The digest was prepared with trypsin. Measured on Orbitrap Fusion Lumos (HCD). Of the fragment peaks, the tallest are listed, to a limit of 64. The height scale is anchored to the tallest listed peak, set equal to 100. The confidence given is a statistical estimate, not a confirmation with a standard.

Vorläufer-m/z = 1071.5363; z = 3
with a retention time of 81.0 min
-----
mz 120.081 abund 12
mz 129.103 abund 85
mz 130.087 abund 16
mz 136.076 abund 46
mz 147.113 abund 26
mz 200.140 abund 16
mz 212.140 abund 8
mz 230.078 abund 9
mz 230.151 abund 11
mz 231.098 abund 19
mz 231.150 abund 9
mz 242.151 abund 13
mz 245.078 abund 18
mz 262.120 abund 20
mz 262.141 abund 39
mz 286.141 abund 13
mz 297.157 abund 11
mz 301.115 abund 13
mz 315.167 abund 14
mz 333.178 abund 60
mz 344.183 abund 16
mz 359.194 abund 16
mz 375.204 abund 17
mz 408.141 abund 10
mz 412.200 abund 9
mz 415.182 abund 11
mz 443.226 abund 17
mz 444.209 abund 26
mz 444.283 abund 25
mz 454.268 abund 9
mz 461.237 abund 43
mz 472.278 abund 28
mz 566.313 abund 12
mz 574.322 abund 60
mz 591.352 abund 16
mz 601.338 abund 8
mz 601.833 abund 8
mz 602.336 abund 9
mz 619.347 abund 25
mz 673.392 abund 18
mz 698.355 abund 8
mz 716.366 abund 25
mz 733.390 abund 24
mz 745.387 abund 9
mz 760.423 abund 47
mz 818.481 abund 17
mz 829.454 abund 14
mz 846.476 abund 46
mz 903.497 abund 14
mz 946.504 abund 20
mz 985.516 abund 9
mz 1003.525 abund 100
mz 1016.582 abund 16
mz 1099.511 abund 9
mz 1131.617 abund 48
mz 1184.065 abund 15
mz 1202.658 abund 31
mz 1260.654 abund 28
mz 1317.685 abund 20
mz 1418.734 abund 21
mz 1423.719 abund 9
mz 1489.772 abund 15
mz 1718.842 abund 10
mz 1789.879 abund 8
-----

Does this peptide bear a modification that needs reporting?
No modification to report.

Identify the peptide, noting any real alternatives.
KTEIFNIGLDEYANDATDAKGWSVLQADK
Match probability: 0.99

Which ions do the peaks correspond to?
  147.113 y1
  262.141 y2
  333.178 y3
  461.237 y4
  574.322 y5
  673.392 y6
  760.423 y7
  946.504 y8
  1003.525 y9
  1202.658 y11
  601.833 y11++
  1317.685 y12
  1418.734 y13
  1489.772 y14
  745.387 y14++
  1718.842 y16
  1789.879 y17
  1184.065 y22++
  230.151 b2
  359.194 b3
  472.278 b4
  619.347 b5
  733.390 b6
  846.476 b7
  903.497 b8
  1016.582 b9
  1131.617 b10
  566.313 b10++
  1260.654 b11
  1423.719 b12
  129.103 y1-H2O
  130.087 y1-NH3
  315.167 y3-H2O
  443.226 y4-H2O
  444.209 y4-NH3
  985.516 y9-H2O
  212.140 b2-H2O
  454.268 b4-H2O
  601.338 b5-H2O
  716.366 b6-NH3
  829.454 b7-NH3
  444.283 a4
  591.352 a5
  818.481 a7
  200.140 internal AK
  230.078 internal ND
  231.098 internal TE
  242.151 internal LQ
  245.078 internal DE
  262.120 internal FN
  286.141 internal GLD
  301.115 internal AND
  344.183 internal TEI
  375.204 internal IFN
  408.141 internal DEY
  415.182 internal GLDE
  120.081 imm F
  136.076 imm Y
  602.336 y11++ isotope

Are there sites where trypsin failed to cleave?
n = 2; after K1 and K20.